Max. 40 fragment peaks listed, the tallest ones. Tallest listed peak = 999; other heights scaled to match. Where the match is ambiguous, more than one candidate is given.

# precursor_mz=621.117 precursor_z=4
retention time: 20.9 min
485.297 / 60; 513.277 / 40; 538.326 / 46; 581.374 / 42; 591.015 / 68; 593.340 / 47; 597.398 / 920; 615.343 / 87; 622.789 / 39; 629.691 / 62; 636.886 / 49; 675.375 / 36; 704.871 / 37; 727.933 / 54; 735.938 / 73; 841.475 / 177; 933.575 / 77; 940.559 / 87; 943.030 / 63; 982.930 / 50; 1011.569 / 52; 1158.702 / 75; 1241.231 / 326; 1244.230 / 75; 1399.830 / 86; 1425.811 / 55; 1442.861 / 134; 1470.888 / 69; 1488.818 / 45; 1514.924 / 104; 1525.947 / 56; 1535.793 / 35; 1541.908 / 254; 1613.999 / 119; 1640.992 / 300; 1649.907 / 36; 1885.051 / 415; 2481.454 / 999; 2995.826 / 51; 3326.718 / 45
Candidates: {"GREAVTFLRKIKAAVEDPRVLL": 0.90}
Monoisotopic mass: 2480.4591 Da | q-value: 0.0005 | From protein: Dihydrolipoyllysine-residue succinyltransferase component of 2-oxoglutarate dehydrogenase complex, mitochondrial (Dlst, Q9D2G2) | Protein positions: 430-451
What each peak is: y(5) = 597.398; y(7) = 841.475; y(8) = 940.559; y(9) = 1011.569; b(5) = 513.277; b(12) = 1399.830; b(13) = 1470.888; b(13)^2 = 735.938; b(14) = 1541.908; b(15) = 1640.992; b(17) = 1885.051; b(17)^2 = 943.030; p^2 = 1241.231; p = 2481.454

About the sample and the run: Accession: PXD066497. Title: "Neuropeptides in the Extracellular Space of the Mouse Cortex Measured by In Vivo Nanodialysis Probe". The specimen is from Mus musculus. Neuropeptides in the extracellular space of mouse primary somatosensory cortex were sampled in vivo with a membrane-free silicon nanodialysis probe and analysed by LC-MS (DDA-PASEF discovery, PRM-PASEF targeted). Somatosensory cortex tissue extracts were analysed by DDA to build a spectral library and to compare peptides with local mRNA expression. Sample preparation did not include digestion with a protease. The instrument used was timsTOF Pro.